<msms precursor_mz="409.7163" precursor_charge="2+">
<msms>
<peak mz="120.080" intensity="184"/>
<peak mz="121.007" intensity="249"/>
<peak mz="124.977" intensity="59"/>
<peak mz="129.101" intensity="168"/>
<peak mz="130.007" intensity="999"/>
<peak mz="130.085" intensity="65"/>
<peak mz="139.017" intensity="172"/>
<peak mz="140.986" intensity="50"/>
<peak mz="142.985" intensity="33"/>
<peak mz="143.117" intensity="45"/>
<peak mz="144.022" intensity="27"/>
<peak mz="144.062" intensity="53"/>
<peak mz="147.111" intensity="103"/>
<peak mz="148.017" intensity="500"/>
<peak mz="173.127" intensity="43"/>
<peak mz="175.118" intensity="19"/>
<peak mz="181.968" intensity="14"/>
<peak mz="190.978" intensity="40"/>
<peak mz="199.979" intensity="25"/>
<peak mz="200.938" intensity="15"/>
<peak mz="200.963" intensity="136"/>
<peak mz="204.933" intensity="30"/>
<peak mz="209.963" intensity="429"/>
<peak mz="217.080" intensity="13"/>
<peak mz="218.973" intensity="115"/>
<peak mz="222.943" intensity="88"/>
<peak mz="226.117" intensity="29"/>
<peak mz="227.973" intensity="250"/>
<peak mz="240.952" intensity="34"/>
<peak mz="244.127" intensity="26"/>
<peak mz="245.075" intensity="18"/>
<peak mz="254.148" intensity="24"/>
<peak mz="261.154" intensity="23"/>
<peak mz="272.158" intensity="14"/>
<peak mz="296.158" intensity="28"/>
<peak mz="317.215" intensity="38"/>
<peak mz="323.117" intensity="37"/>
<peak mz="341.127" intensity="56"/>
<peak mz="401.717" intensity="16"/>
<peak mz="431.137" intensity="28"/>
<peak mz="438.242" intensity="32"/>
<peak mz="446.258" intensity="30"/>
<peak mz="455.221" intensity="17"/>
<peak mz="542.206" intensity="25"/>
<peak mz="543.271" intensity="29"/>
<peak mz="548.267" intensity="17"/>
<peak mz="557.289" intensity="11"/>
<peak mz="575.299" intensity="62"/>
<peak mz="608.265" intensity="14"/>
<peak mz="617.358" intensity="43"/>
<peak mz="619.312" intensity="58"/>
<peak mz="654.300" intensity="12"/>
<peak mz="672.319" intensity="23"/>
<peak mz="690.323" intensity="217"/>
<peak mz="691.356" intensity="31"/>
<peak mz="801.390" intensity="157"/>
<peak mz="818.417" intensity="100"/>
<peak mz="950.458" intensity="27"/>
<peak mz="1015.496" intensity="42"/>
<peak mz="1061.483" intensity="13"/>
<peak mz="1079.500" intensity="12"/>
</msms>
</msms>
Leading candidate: KDEEGLK
Confidence in the match: 90%
Mods: none
Monoisotopic mass: 817.4181 Da
Intensity explained: 17%
What each peak is: 129.101 = y1-H2O; 130.085 = y1-NH3; 147.111 = y1; 226.117 = b2-H2O; 244.127 = b2; 317.215 = y3; 446.258 = y4; 542.206 = b5-NH3; 557.289 = y5-H2O; 575.299 = y5; 654.300 = b6-H2O; 672.319 = b6; 690.323 = y6; 818.417 = precursor

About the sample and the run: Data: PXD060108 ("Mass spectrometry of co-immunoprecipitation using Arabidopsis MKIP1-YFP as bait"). Species of origin: Arabidopsis thaliana. Protease: trypsin. Acquisition was done on Q Exactive. Fragment m/z values are singly charged equivalents where a charge could be assigned, and as recorded otherwise.